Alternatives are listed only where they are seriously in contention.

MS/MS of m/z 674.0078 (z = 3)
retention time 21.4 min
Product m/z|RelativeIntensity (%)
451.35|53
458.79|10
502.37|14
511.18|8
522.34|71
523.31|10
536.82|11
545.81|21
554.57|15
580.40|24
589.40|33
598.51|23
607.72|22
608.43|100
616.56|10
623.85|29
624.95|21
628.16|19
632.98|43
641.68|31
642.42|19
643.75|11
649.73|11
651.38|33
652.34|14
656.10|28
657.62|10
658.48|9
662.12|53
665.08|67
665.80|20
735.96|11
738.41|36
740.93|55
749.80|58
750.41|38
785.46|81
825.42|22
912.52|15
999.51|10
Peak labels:
| m/z | ion |
|---|---|
| 451.35 | y1 |
| 522.34 | y2 |
| 651.38 | y3 |
| 738.41 | y4 |
| 825.42 | y5 |
| 912.52 | y6 |
| 999.51 | y7 |
| 598.51 | b10++ |
| 641.68 | b11++ |
| 749.80 | b13++ |
| 785.46 | b14++ |
| 458.79 | b7-H2O++ |
| 502.37 | b8-H2O++ |
| 545.81 | b9-H2O++ |
| 589.40 | b10-H2O++ |
| 740.93 | b13-H2O++ |
| 511.18 | b8++ or b2-H2O |
| 523.31 | y2 13C |
| 652.34 | y3 13C |
Peptide call: (+304.21)-SHSSGSSSSSSSEAK(+304.21) 0.99
Molecular formula: C68[13C]14H136N20[15N]4O34 | Theoretical neutral mass: 2019.0002 Da | Precursor mass error: +0.7 ppm | Bonds covered: 7 of 14 | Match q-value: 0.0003 | Measured neutral mass: 2019.002 Da | Order taken from the database: S1-S8

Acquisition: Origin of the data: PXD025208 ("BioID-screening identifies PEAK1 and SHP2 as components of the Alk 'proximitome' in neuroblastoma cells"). The sample was obtained from Homo sapiens. Proteolysis: trypsin. Fragment spectra were generated by CID and measured on Orbitrap Fusion Lumos. Fragment tolerance: 0.5 m/z.